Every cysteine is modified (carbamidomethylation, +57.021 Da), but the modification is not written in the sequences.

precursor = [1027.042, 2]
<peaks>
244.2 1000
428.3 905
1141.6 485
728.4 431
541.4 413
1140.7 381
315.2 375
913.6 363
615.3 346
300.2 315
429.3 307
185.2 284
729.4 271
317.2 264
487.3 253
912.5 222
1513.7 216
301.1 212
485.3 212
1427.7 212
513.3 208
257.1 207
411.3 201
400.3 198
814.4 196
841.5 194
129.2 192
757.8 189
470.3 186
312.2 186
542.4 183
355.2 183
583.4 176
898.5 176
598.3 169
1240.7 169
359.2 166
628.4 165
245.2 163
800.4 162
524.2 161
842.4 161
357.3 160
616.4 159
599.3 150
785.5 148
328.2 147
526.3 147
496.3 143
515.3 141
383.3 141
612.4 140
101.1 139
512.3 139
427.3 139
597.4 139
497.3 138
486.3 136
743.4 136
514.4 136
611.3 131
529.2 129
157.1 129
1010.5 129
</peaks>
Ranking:
* IADQISDAVLDAILQQDPK | 0.99
Modified residues: none
Calculated monoisotopic mass: 2052.0739 Da
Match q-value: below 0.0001
Precursor neutral mass: 2052.069 Da
Matched peaks: [(244.2, "y2"), (428.3, "b4"), (1141.6, "b11"), (728.4, "y6"), (541.4, "b5"), (1140.7, "y10"), (913.6, "b9"), (615.3, "y5"), (300.2, "b3"), (429.3, "b4 isotope"), (185.2, "b2"), (487.3, "y4"), (912.5, "y8"), (513.3, "a5"), (411.3, "b4-NH3"), (400.3, "a4"), (814.4, "b8"), (841.5, "y7"), (129.2, "y1-H2O"), (470.3, "y4-NH3"), (542.4, "b5 isotope"), (598.3, "y5-NH3"), (359.2, "y3"), (628.4, "b6"), (524.2, "b5-NH3"), (616.4, "y5 isotope"), (597.4, "y5-H2O"), (743.4, "b7"), (611.3, "b6-NH3"), (157.1, "a2")]

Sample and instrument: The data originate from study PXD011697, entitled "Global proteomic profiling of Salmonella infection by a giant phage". Recorded for this sample: organism: Salmonella enterica serovar Typhimurium; material: cells; medium: M9CA medium with glucose. Digestion protease: trypsin. Mass spectrometer: Orbitrap Fusion Lumos. Low-resolution MS/MS; allow 0.5 m/z on fragment masses.